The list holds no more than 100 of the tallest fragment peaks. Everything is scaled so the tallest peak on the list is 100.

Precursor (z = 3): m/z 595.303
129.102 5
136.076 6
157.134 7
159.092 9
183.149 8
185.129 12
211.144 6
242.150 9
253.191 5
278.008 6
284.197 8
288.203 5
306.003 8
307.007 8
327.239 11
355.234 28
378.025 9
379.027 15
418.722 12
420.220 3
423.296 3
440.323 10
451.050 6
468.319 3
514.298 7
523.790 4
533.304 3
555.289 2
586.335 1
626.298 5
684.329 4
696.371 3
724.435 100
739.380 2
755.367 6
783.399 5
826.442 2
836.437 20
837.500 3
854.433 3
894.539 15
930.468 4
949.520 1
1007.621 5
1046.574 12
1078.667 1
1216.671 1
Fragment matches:
y4	420.220
y5	533.304
y6	696.371
y7	783.399
y8	930.468
b5	555.289
b6	684.329
b7	755.367
b8	854.433
b11^2+	626.298
a8	826.442
immonium Y	136.076
Interpretation: RDSPVEAVFSYLTGSR
Confidence: 99%
Next best: nothing close
Modifications: none; Formula: C78H122N22O26; Share of listed intensity explained: 11%; Bonds covered: 8 of 15; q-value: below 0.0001; Protein: Nuclear pore complex protein Nup98-Nup96 (Nup98, Q6PFD9); Species: Mus musculus; Measured neutral mass: 1782.887 Da; Order not fixed by the main ion series: R1-V5, T13-R16

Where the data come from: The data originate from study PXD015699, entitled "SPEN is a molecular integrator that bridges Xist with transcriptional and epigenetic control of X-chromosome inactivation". The sample comes from Mus musculus. Sample conditions: material: nuclear extract; extract: GFP-trap immunoprecipitate. The peptides result from digestion with trypsin. The spectra come from Q Exactive HF-X, and fragmentation was by HCD.